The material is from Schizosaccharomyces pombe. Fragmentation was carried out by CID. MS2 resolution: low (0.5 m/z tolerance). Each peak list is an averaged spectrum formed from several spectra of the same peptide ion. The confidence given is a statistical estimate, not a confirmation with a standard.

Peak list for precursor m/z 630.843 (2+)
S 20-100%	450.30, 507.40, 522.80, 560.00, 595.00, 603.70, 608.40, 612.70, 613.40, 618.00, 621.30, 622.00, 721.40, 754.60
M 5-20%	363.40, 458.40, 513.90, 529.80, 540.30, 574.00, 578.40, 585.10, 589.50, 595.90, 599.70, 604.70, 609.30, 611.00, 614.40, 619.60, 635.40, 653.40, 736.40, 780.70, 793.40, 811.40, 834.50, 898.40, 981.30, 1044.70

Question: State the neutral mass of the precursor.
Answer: The value is 1259.671 Da, the product of (m/z − 1.00728) and 2.

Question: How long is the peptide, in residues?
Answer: Length: 12 residues.

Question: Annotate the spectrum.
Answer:
  522.80 y10++
  622.00 p-H2O++
  507.40 y5
  608.40 y6
  754.60 b7
  721.40 y7
  450.30 y4
  736.40 b7-H2O
  540.30 b5
  609.30 y6 13C
  653.40 b6
  811.40 b8
  834.50 y8
  793.40 b8-H2O
  635.40 b6-H2O
  898.40 b9
  1044.70 y10

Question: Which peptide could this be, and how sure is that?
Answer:
* DTPLLLTGSTSR [0.99]

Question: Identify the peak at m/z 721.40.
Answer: m/z 721.40 = y7; the last 7 residues (LTGSTSR), charge 1+.

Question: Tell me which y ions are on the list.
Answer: y4, y5, y6, y7, y8 and y10.

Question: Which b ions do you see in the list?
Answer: b5, b6, b7, b8 and b9.

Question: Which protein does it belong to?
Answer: Uncharacterized WD repeat-containing protein C12G12.01c (SPAC12G12.01c, Q09866), residues 149 to 160.